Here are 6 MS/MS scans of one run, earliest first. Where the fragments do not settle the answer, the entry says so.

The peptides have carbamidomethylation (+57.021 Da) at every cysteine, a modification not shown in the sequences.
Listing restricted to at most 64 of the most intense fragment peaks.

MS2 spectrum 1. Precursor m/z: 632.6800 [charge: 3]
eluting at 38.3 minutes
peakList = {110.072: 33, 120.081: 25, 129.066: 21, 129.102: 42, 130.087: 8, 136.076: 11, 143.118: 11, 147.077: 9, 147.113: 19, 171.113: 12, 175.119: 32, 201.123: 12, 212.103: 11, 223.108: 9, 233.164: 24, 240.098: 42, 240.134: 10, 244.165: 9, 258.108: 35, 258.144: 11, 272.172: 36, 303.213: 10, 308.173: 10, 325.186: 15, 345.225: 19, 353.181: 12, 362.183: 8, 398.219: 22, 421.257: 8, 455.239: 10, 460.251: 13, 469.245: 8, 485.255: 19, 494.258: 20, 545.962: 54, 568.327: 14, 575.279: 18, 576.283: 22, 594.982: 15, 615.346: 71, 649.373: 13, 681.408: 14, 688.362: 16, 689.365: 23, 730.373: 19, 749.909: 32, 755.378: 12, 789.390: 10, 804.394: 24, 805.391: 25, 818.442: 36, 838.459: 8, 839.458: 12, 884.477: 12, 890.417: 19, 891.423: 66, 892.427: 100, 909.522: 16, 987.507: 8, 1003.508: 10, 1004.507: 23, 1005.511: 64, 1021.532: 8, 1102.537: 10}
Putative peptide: IFHGILIDEKDPNKEK
Estimated confidence: 0.99
Molecular formula: C86H138N22O26 | Calculated monoisotopic mass: 1895.0153 Da | Share of listed intensity explained: 39% | Source protein: Tyrosine-protein kinase RYK (RYK, P34925) | Location: 344-359 | Measured neutral mass: 1895.018 Da
Fragment ions:
| m/z | ion |
|---|---|
| 615.346 | y5 |
| 545.962 | y14^3 |
| 129.102 | y1-H2O |
| 818.442 | y14^2 |
| 110.072 | imm H |
| 749.909 | y13^2 |
| 120.081 | imm F |
| 233.164 | a2 |
| 398.219 | b3 |
| 494.258 | y8^2 |
| 485.255 | y8-H2O^2 |
| 147.113 | y1 |
| 730.373 | y6 |
| 909.522 | b8 |
| 594.982 | y15^3 |
| 681.408 | b6 |
| 568.327 | b5 |
| 258.144 | y2-H2O |
| 308.173 | y5^2 |
| 455.239 | b4 |
| 1102.537 | y9 |
| 987.507 | y8 |
| 130.087 | y1-NH3 |
| 421.257 | internal-HGIL |

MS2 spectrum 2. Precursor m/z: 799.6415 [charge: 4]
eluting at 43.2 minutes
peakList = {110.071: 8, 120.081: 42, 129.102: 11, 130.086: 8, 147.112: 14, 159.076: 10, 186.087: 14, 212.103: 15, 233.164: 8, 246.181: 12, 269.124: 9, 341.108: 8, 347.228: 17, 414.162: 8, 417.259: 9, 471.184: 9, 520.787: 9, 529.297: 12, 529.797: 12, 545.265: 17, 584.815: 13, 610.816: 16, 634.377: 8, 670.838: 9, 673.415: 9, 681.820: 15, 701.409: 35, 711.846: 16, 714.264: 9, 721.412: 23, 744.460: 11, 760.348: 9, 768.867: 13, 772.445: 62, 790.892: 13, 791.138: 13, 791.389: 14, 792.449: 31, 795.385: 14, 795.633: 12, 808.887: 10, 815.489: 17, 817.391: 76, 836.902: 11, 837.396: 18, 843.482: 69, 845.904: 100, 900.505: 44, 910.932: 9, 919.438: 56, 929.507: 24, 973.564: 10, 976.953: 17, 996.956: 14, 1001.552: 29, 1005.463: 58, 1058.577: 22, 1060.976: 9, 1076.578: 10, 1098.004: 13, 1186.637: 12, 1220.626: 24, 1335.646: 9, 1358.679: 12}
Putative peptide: FLRNGLAAGTGQGDFGPNSDGSFHASSSLTVK
Estimated confidence: 0.99
Molecular formula: C138H211N41O47 | Calculated monoisotopic mass: 3194.5381 Da | Share of listed intensity explained: 91% | Source protein: IgG receptor FcRn large subunit p51 (FCGRT, P55899) | Location: 235-266 | Measured neutral mass: 3194.537 Da
Fragment ions:
| m/z | ion |
|---|---|
| 845.904 | y17^2 |
| 817.391 | y16^2 |
| 843.482 | b8 |
| 772.445 | b7 |
| 1005.463 | y20^2 |
| 919.438 | y18^2 |
| 900.505 | b9 |
| 120.081 | imm F |
| 701.409 | b6 |
| 792.449 | y8 |
| 1001.552 | b10 |
| 929.507 | y9 |
| 1220.626 | y12 |
| 721.412 | y7 |
| 1058.577 | b11 |
| 837.396 | y17-NH3^2 |
| 976.953 | y19^2 |
| 815.489 | a8 |
| 347.228 | y3 |
| 545.265 | y16^3 |
| 610.816 | y12^2 |
| 711.846 | y14^2 |
| 212.103 | internal-PN |
| 795.385 | p-NH3^4 |
| 186.087 | internal-GQ |
| 147.112 | y1 |
| 996.956 | y20-NH3^2 |
| 584.815 | b12-H2O^2 |
| 768.867 | y15^2 |
| 1098.004 | y22^2 |
| 1358.679 | b14 |
| 795.633 | p-NH3^4 13C |
| 1186.637 | b12 |
| 246.181 | y2 |
| 836.902 | y17-H2O^2 |
| 129.102 | y1-H2O |
| 159.076 | internal-GT |
| 1076.578 | y10 |
| 973.564 | a10 |
| 808.887 | y16-NH3^2 |
| 269.124 | internal-GPN |
| 1060.976 | y21-NH3^2 |
| 1335.646 | y13 |
| 670.838 | b14-H2O^2 |
| 520.787 | b11-H2O^2 |
| 417.259 | b3 |
| 673.415 | a6 |
| 471.184 | internal-PNSDG |
| 760.348 | y15-NH3^2 |
| 910.932 | y18-NH3^2 |
| 110.071 | imm H |
| 414.162 | internal-PNSD |
| 634.377 | y6 |
| 130.086 | y1-NH3 |
| 233.164 | a2 |

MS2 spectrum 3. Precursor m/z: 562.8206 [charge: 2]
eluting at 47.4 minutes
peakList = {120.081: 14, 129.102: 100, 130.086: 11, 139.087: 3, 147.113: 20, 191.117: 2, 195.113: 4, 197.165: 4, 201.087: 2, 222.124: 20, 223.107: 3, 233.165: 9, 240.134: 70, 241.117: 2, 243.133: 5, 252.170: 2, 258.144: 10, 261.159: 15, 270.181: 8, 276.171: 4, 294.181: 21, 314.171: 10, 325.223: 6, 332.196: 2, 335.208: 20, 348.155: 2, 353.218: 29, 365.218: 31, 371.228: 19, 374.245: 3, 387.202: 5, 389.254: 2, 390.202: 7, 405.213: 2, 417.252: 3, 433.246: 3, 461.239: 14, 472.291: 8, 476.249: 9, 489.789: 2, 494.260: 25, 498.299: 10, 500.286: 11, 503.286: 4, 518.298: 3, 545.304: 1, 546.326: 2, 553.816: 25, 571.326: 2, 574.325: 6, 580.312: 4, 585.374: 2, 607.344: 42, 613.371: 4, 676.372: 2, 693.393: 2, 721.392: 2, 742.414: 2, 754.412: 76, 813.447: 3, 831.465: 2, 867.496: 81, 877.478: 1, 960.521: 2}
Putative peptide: EKLFLEAFK
Estimated confidence: 0.99
Molecular formula: C55H85N11O14 | Calculated monoisotopic mass: 1123.6277 Da | Share of listed intensity explained: 86% | Source protein: IgG receptor FcRn large subunit p51 (FCGRT, P55899) | Location: 95-103 | Measured neutral mass: 1123.627 Da
Fragment ions:
| m/z | ion |
|---|---|
| 129.102 | y1-H2O |
| 867.496 | y7 |
| 754.412 | y6 |
| 240.134 | b2-H2O |
| 607.344 | y5 |
| 365.218 | y3 |
| 353.218 | b3-H2O |
| 494.260 | y4 |
| 553.816 | p-H2O^2 |
| 294.181 | y2 |
| 147.113 | y1 |
| 371.228 | b3 |
| 261.159 | internal-LF |
| 120.081 | imm F |
| 461.239 | internal-FLEA |
| 130.086 | y1-NH3 |
| 500.286 | b4-H2O |
| 314.171 | internal-LEA |
| 258.144 | b2 |
| 498.299 | y8^2 |
| 233.165 | internal-LF-CO |
| 476.249 | y4-H2O |
| 390.202 | internal-FLE |
| 243.133 | internal-LE |
| 503.286 | internal-LFLE |
| 276.171 | y2-H2O |
| 613.371 | b5-H2O |
| 813.447 | b7-H2O |
| 374.245 | internal-LFL |
| 518.298 | b4 |
| 348.155 | internal-EAF |
| 489.789 | y8-NH3^2 |
| 742.414 | b6-H2O |
| 201.087 | internal-EA |
| 241.117 | b2-NH3 |
| 831.465 | b7 |
| 960.521 | b8-H2O |
| 389.254 | internal-KLF |

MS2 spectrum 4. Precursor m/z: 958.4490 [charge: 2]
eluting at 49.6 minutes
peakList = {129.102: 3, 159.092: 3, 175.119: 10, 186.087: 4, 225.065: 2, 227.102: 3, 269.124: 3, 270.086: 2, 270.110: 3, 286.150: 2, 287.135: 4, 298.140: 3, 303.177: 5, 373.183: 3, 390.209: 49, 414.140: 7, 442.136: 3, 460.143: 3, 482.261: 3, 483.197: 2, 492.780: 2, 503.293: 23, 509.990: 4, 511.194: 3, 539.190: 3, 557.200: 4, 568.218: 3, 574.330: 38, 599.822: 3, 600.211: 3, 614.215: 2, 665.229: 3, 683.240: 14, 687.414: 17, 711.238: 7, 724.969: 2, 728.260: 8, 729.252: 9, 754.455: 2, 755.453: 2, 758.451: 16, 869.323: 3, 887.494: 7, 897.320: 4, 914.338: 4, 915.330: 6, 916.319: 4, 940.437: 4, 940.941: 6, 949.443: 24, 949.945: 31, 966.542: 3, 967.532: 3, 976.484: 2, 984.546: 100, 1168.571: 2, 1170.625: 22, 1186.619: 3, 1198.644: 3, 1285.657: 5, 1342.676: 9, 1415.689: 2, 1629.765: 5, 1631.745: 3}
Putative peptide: [Carbamyl]-Q[Deamidated]GTWGGDWPEALAISQR
Estimated confidence: 0.99
Molecular formula: C84H122N24O28 | Calculated monoisotopic mass: 1914.8860 Da | Share of listed intensity explained: 76% | Source protein: IgG receptor FcRn large subunit p51 (FCGRT, P55899) | Location: 147-163 | Measured neutral mass: 1914.883 Da
Fragment ions:
| m/z | ion |
|---|---|
| 984.546 | y9 |
| 390.209 | y3 |
| 574.330 | y5 |
| 949.945 | p-H2O^2 13C |
| 949.443 | p-H2O^2 |
| 503.293 | y4 |
| 1170.625 | y10 |
| 687.414 | y6 |
| 758.451 | y7 |
| 175.119 | y1 |
| 1342.676 | y12 |
| 729.252 | b7-NH3 |
| 728.260 | b7-H2O |
| 887.494 | y8 |
| 915.330 | b8-NH3 |
| 303.177 | y2 |
| 1285.657 | y11 |
| 557.200 | b5-NH3 |
| 914.338 | b8-H2O |
| 482.261 | internal-PEALA |
| 159.092 | imm W |
| 298.140 | internal-PEA |
| 373.183 | y3-NH3 |
| 227.102 | internal-PE |
| 966.542 | y9-H2O |
| 614.215 | b6-NH3 |
| 492.780 | y9^2 |
| 286.150 | y2-NH3 |

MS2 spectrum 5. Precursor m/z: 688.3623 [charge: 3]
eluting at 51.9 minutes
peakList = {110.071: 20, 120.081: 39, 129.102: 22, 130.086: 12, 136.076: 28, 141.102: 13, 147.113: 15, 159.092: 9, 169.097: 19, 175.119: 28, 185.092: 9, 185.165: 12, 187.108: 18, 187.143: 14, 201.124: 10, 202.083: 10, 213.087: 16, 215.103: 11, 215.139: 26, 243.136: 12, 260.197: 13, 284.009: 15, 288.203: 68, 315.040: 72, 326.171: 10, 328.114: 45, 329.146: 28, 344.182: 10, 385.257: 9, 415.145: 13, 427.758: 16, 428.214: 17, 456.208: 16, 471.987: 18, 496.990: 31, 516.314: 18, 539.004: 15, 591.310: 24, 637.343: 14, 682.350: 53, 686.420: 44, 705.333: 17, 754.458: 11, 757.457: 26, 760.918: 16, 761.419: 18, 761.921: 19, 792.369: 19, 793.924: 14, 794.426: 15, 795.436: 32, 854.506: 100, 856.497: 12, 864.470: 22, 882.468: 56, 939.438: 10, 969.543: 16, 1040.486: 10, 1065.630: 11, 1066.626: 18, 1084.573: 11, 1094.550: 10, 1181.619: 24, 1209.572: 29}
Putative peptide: LREGPELSPDDPAGLLDLR
Estimated confidence: 0.99
Molecular formula: C89H147N25O31 | Calculated monoisotopic mass: 2062.0695 Da | Share of listed intensity explained: 51% | Source protein: Tumor necrosis factor ligand superfamily member 9 (TNFSF9, P41273) | Location: 70-88 | Measured neutral mass: 2062.065 Da
Fragment ions:
| m/z | ion |
|---|---|
| 854.506 | y8 |
| 288.203 | y2 |
| 882.468 | b8 |
| 682.350 | b6 |
| 328.114 | internal-PDD |
| 686.420 | y6 |
| 795.436 | b7 |
| 1209.572 | b11 |
| 175.119 | y1 |
| 215.139 | internal-EL-CO |
| 757.457 | y7 |
| 1181.619 | y11 |
| 591.310 | y11^2 |
| 169.097 | internal-PA |
| 516.314 | y4 |
| 213.087 | internal-PD |
| 969.543 | y9 |
| 427.758 | y8^2 |
| 415.145 | internal-SPDD |
| 141.102 | internal-PA-CO |
| 243.136 | internal-EL |
| 1084.573 | y10 |
| 201.124 | internal-LS |
| 1094.550 | b10 |
| 185.092 | internal-SP |

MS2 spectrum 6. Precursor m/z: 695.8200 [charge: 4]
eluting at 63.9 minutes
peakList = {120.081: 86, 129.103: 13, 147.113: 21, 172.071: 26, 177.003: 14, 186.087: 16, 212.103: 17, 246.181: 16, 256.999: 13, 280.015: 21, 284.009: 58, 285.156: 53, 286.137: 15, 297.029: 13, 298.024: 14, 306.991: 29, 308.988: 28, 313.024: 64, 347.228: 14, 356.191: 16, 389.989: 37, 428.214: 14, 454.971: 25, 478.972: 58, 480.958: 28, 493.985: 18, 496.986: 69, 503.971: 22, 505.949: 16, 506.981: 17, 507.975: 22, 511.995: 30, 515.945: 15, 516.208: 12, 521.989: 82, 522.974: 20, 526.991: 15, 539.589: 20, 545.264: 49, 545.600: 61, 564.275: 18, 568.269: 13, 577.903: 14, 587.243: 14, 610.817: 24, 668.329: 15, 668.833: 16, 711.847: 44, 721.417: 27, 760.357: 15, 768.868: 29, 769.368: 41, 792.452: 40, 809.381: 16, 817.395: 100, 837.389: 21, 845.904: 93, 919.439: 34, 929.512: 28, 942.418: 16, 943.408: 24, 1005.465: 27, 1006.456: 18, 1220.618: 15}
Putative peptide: NGLAAGTGQ[Deamidated]GDFGPNSDGSFHASSSLTVK
Estimated confidence: 0.60
Competing matches: NGLAAGTGQGDFGPNSDGSFHASSSLTVK selected as M+1 (confidence 0.25); N[Deamidated]GLAAGTGQGDFGPNSDGSFHASSSLTVK (confidence 0.10)
Source protein: IgG receptor FcRn large subunit p51 (FCGRT, P55899) | Location: 238-266 | Measured neutral mass: 2779.251 Da
Fragment ions (top candidate):
| m/z | ion |
|---|---|
| 817.395 | y16^2 |
| 845.904 | y17^2 |
| 120.081 | imm F |
| 545.600 | y16^3 13C |
| 285.156 | b3 |
| 545.264 | y16^3 |
| 711.847 | y14^2 |
| 769.368 | y15^2 13C |
| 792.452 | y8 |
| 919.439 | y18^2 |
| 768.868 | y15^2 |
| 929.512 | y9 |
| 1005.465 | y20^2 |
| 172.071 | b2 |
| 610.817 | y12^2 |
| 943.408 | b11 |
| 837.389 | y17-NH3^2 |
| 147.113 | y1 |
| 564.275 | y17^3 |
| 212.103 | internal-PN |
| 246.181 | y2 |
| 668.833 | y13^2 13C |
| 356.191 | b4 |
| 668.329 | y13^2 |
| 760.357 | y15-NH3^2 |
| 1220.618 | y12 |
| 347.228 | y3 |
| 568.269 | b7-NH3 |
| 129.103 | y1-H2O |

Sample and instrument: Sampled organism(s): Homo sapiens. The digesting enzyme was trypsin. Ion dissociation was performed by HCD.